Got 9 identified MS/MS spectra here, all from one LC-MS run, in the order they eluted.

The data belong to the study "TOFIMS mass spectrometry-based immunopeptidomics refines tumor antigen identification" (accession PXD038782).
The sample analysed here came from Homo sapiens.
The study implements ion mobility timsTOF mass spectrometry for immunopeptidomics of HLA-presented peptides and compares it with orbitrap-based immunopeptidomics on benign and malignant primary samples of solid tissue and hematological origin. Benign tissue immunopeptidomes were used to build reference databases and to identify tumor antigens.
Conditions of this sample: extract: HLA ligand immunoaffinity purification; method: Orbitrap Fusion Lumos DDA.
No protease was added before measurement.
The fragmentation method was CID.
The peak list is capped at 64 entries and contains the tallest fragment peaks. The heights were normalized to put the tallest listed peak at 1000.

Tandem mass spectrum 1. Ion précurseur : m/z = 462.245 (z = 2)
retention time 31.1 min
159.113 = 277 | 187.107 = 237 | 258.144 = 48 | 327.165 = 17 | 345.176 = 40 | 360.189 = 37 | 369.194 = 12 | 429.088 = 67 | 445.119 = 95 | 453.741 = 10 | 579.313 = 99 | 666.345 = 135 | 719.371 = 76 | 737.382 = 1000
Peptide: SVASPFTSK (90%)
Modifications: none | Theoretical neutral mass: 922.4760 Da | Intensity explained: 92% | Backbone bonds with an ion: 3 of 8
Peak annotations: 579.313 (y5), 666.345 (y6), 737.382 (y7), 369.194 (y7^2), 187.107 (b2), 258.144 (b3), 345.176 (b4), 719.371 (y7-H2O), 360.189 (y7-H2O^2), 327.165 (b4-H2O), 159.113 (a2)

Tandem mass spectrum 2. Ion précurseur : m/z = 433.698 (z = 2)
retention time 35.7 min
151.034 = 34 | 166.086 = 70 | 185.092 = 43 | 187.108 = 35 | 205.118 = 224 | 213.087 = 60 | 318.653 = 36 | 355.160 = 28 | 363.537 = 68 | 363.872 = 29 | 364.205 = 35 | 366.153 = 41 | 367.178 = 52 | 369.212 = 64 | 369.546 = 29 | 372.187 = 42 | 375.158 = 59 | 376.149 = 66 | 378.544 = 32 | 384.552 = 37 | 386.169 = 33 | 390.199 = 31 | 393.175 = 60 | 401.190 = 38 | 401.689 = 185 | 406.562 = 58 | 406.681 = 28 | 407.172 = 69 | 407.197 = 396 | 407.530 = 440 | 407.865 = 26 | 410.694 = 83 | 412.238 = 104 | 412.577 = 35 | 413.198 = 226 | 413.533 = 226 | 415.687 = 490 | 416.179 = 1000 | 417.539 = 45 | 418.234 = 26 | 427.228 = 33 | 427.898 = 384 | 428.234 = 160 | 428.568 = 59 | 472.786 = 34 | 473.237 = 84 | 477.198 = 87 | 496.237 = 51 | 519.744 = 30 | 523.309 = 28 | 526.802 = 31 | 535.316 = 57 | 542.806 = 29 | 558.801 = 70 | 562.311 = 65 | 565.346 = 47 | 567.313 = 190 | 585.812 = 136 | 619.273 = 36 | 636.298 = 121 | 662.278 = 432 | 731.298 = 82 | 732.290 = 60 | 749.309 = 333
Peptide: DPYTGQSV (99%)
Modifications: none | Theoretical neutral mass: 865.3818 Da | Intensity explained: 23% | Backbone bonds with an ion: 5 of 7 | Organism: Homo sapiens
Peak annotations: 205.118 (y2), 390.199 (y4), 213.087 (b2), 376.149 (b3), 477.198 (b4), 662.278 (b6), 749.309 (b7), 187.108 (y2-H2O), 372.187 (y4-H2O), 473.237 (y5-H2O), 636.298 (y6-H2O), 731.298 (b7-H2O), 732.290 (b7-NH3), 185.092 (a2)

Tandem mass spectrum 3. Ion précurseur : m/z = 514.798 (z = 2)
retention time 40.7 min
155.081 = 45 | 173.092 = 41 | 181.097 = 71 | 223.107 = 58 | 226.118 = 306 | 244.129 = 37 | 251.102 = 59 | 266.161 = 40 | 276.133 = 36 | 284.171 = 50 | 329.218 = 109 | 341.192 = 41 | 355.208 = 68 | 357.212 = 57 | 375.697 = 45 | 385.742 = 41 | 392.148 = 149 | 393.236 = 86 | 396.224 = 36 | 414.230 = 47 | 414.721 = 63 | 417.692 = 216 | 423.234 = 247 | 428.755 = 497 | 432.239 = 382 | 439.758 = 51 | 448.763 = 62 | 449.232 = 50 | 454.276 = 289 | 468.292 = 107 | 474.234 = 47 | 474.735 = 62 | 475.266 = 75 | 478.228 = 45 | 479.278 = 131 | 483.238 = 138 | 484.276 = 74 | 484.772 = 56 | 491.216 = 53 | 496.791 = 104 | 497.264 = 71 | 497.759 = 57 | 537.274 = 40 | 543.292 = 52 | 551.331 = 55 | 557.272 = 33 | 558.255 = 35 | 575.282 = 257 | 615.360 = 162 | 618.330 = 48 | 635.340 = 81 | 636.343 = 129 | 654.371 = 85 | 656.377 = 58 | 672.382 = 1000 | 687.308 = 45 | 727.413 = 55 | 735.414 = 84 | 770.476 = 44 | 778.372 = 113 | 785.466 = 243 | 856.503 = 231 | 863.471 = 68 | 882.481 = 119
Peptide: ATALGFLAHK (99%)
Modifications: none | Theoretical neutral mass: 1027.5815 Da | Intensity explained: 49% | Backbone bonds with an ion: 9 of 9 | Organism: Homo sapiens
Peak annotations: 284.171 (y2), 355.208 (y3), 468.292 (y4), 615.360 (y5), 672.382 (y6), 785.466 (y7), 393.236 (y7^2), 856.503 (y8), 428.755 (y8^2), 479.278 (y9^2), 173.092 (b2), 244.129 (b3), 357.212 (b4), 414.230 (b5), 882.481 (b9), 266.161 (y2-H2O), 155.081 (b2-H2O), 226.118 (b3-H2O), 396.224 (b5-H2O), 543.292 (b6-H2O), 656.377 (b7-H2O), 727.413 (b8-H2O), 329.218 (a4)

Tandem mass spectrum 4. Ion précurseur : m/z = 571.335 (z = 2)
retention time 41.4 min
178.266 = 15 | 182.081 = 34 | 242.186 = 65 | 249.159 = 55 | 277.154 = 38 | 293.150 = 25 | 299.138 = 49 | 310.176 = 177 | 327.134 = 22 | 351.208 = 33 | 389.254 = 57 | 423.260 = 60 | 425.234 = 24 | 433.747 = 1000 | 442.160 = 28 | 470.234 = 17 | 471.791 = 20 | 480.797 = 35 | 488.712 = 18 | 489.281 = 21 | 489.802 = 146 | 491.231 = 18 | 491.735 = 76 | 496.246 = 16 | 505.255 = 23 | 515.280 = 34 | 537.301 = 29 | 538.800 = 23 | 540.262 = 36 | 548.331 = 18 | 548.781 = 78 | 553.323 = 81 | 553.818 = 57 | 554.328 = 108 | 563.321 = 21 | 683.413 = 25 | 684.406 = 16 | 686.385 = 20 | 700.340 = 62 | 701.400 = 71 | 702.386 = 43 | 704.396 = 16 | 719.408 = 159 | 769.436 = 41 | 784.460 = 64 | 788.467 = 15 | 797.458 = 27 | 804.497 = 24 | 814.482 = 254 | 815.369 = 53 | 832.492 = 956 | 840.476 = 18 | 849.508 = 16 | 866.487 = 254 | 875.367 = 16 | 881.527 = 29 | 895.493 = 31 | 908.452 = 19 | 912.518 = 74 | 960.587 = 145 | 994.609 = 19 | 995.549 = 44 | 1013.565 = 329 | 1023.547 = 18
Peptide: KTQTIFLKY (99%)
Modifications: none | Theoretical neutral mass: 1140.6543 Da | Intensity explained: 52% | Backbone bonds with an ion: 7 of 8 | Organism: Homo sapiens
Peak annotations: 182.081 (y1), 310.176 (y2), 423.260 (y3), 683.413 (y5), 784.460 (y6), 912.518 (y7), 1013.565 (y8), 719.408 (b6), 832.492 (b7), 960.587 (b8), 480.797 (b8^2), 293.150 (y2-NH3), 277.154 (y4-NH3^2), 895.493 (y7-NH3), 995.549 (y8-H2O), 554.328 (b5-H2O), 701.400 (b6-H2O), 702.386 (b6-NH3), 814.482 (b7-H2O), 471.791 (b8-H2O^2), 804.497 (a7), 242.186 (LK internal), 389.254 (FLK internal)

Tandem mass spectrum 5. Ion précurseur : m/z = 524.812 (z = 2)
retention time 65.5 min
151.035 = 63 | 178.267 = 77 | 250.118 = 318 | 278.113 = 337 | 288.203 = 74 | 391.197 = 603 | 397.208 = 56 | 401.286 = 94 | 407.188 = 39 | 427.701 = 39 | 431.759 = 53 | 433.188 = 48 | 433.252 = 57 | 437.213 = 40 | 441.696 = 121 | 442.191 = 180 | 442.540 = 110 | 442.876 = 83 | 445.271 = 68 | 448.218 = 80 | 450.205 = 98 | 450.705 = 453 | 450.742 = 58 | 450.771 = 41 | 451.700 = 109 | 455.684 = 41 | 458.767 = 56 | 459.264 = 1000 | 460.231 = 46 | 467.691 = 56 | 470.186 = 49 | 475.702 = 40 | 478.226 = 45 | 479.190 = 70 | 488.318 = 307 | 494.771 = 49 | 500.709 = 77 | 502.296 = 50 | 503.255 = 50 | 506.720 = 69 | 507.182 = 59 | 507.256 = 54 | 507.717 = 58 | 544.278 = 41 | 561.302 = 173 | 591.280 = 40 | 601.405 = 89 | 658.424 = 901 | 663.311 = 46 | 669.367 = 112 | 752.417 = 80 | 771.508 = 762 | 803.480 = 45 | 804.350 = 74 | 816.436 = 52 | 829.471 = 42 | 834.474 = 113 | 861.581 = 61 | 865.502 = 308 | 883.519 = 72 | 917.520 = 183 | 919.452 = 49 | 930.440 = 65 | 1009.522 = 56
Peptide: NYIGISLRI (99%)
Modifications: none | Theoretical neutral mass: 1047.6077 Da | Intensity explained: 56% | Backbone bonds with an ion: 7 of 8 | Organism: Homo sapiens
Peak annotations: 288.203 (y2), 401.286 (y3), 488.318 (y4), 601.405 (y5), 658.424 (y6), 771.508 (y7), 278.113 (b2), 391.197 (b3), 448.218 (b4), 561.302 (b5), 917.520 (b8), 459.264 (b8^2), 544.278 (b5-NH3), 250.118 (a2)

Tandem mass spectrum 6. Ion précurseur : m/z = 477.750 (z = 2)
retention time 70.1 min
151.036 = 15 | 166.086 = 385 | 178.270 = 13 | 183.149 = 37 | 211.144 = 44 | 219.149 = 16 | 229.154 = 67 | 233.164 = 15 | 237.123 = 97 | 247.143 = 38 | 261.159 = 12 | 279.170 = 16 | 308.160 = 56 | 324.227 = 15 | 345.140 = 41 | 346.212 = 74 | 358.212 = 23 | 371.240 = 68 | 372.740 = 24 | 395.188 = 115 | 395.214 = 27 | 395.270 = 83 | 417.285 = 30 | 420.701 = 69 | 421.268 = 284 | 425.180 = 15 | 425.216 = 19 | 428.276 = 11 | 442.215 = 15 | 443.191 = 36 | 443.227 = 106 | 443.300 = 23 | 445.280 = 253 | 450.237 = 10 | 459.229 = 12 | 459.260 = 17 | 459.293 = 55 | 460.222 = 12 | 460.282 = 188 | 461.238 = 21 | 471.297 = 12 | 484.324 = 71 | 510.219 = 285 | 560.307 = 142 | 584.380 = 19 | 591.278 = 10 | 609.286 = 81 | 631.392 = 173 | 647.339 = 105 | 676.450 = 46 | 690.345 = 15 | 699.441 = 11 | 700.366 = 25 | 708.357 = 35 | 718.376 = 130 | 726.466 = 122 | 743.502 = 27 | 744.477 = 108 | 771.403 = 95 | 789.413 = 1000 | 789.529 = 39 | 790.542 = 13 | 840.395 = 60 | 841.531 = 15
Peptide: VFVVDSAAF (99%)
Modifications: none | Theoretical neutral mass: 953.4858 Da | Intensity explained: 60% | Backbone bonds with an ion: 7 of 8 | Organism: Homo sapiens
Peak annotations: 166.086 (y1), 237.123 (y2), 308.160 (y3), 395.188 (y4), 510.219 (y5), 609.286 (y6), 708.357 (y7), 247.143 (b2), 346.212 (b3), 445.280 (b4), 560.307 (b5), 647.339 (b6), 718.376 (b7), 789.413 (b8), 591.278 (y6-H2O), 690.345 (y7-H2O), 700.366 (b7-H2O), 771.403 (b8-H2O), 219.149 (a2), 417.285 (a4), 345.140 (DSAA internal), 461.238 (FVVD internal)

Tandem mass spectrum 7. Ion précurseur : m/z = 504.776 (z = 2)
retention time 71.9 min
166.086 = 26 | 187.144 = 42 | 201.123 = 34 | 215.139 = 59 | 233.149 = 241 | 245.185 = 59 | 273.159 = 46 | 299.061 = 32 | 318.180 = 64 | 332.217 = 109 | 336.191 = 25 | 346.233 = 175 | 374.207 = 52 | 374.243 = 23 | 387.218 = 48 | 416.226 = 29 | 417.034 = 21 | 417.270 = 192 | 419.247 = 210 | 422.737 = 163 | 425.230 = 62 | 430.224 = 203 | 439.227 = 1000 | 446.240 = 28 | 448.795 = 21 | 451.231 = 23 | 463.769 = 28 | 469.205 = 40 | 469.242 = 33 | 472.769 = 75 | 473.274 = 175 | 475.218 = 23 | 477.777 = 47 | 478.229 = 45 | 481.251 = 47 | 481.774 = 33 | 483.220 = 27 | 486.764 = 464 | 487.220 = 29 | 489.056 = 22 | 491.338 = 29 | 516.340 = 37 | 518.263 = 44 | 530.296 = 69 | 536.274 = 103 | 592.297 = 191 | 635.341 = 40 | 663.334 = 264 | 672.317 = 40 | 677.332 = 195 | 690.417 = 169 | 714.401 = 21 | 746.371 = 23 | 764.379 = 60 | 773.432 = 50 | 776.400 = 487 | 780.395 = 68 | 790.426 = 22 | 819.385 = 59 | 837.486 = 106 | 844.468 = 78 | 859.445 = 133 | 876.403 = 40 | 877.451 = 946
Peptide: LPYVGM[+15.9949]VTI (98%)
Modifications: oxidation on M6 | Theoretical neutral mass: 1007.5362 Da | Intensity explained: 35% | Backbone bonds with an ion: 6 of 8 | Organism: Homo sapiens
Peak annotations: 233.149 (y2), 332.217 (y3), 536.274 (y5), 635.341 (y6), 374.207 (b3), 473.274 (b4), 530.296 (b5), 677.332 (b6), 776.400 (b7), 877.451 (b8), 215.139 (y2-H2O), 518.263 (y5-H2O), 780.395 (y7-H2O)
Likely also present: IYSEVATLI, charge 2, m/z 504.78; its peaks: 245.185 (y2), 346.233 (y3), 417.270 (y4), 516.340 (y5), 592.297 (b5), 663.334 (b6), 764.379 (b7)

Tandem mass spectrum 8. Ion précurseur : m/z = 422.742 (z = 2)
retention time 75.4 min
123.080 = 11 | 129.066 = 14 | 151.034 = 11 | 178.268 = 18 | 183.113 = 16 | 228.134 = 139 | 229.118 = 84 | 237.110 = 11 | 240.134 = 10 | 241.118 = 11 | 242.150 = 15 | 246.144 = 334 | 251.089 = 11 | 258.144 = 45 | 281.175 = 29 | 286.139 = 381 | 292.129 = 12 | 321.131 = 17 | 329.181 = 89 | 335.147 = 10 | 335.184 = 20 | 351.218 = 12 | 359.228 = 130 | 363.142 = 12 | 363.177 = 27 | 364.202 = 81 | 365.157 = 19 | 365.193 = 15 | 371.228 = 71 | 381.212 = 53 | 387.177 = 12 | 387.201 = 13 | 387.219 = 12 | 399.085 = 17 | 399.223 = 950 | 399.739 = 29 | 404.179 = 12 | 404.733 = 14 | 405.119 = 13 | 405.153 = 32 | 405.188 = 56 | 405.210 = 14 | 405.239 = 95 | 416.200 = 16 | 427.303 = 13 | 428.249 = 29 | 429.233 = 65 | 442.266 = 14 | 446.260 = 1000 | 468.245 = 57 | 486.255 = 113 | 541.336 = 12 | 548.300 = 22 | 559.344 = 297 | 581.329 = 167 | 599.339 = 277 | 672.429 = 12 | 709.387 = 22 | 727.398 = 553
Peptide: DGLISLQV (95%)
Modifications: none | Theoretical neutral mass: 843.4702 Da | Intensity explained: 87% | Backbone bonds with an ion: 6 of 7 | Organism: Homo sapiens
Peak annotations: 246.144 (y2), 359.228 (y3), 446.260 (y4), 559.344 (y5), 672.429 (y6), 286.139 (b3), 399.223 (b4), 486.255 (b5), 599.339 (b6), 727.398 (b7), 228.134 (y2-H2O), 229.118 (y2-NH3), 428.249 (y4-H2O), 429.233 (y4-NH3), 541.336 (y5-H2O), 381.212 (b4-H2O), 468.245 (b5-H2O), 581.329 (b6-H2O), 709.387 (b7-H2O), 258.144 (a3), 371.228 (a4), 242.150 (LQ internal), 329.181 (SLQ internal), 442.266 (ISLQ internal)

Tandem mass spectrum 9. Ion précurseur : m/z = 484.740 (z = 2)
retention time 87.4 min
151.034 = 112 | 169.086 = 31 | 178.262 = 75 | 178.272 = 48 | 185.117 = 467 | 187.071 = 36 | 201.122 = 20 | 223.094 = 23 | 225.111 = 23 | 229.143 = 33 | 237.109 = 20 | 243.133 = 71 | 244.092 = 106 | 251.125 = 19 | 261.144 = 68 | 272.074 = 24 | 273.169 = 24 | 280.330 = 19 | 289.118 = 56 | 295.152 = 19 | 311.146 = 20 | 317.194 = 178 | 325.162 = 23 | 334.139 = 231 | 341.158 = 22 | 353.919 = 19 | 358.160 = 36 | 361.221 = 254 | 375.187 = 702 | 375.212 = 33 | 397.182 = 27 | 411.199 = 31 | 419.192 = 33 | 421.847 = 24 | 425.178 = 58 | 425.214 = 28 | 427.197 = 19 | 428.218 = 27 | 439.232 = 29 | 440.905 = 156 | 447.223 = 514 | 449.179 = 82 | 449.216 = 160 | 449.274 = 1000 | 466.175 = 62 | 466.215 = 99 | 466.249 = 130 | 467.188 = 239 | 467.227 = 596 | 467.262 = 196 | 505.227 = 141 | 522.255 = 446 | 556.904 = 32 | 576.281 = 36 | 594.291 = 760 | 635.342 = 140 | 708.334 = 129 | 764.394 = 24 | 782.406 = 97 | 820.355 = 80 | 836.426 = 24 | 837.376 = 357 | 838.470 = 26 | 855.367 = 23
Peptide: DAFLFNEL (99%)
Modifications: none | Theoretical neutral mass: 967.4651 Da | Intensity explained: 46% | Backbone bonds with an ion: 6 of 7 | Organism: Homo sapiens
Peak annotations: 261.144 (y2), 375.187 (y3), 522.255 (y4), 635.342 (y5), 782.406 (y6), 187.071 (b2), 334.139 (b3), 447.223 (b4), 594.291 (b5), 708.334 (b6), 837.376 (b7), 243.133 (y2-H2O), 358.160 (y3-NH3), 505.227 (y4-NH3), 764.394 (y6-H2O), 576.281 (b5-H2O), 820.355 (b7-NH3), 244.092 (NE internal)